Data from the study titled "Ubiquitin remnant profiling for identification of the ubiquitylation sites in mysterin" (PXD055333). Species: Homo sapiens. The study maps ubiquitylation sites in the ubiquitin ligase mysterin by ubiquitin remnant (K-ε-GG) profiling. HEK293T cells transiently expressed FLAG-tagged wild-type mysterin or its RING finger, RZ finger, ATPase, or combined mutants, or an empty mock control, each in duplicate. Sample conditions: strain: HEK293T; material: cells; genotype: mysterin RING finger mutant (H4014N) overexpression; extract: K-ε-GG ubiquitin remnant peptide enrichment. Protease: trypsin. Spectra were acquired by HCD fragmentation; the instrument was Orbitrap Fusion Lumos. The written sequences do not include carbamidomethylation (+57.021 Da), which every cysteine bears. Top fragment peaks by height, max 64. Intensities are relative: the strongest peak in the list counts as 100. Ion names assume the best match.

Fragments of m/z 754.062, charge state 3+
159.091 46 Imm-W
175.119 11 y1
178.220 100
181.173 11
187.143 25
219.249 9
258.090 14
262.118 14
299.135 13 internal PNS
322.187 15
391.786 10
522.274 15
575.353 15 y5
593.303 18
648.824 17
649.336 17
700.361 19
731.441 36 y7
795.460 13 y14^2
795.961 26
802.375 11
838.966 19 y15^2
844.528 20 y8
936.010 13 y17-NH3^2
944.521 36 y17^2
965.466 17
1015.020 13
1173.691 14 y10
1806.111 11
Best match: EGWPNSPYGVSK(gg)LGVTVLSR 0.90
Chemical formula: C101H158N28O31
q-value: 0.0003
Species: Homo sapiens
Residues whose order the peaks leave open: E1-W3, P4-N5, P7-V10, S11-K12, G14-V15, T16-S19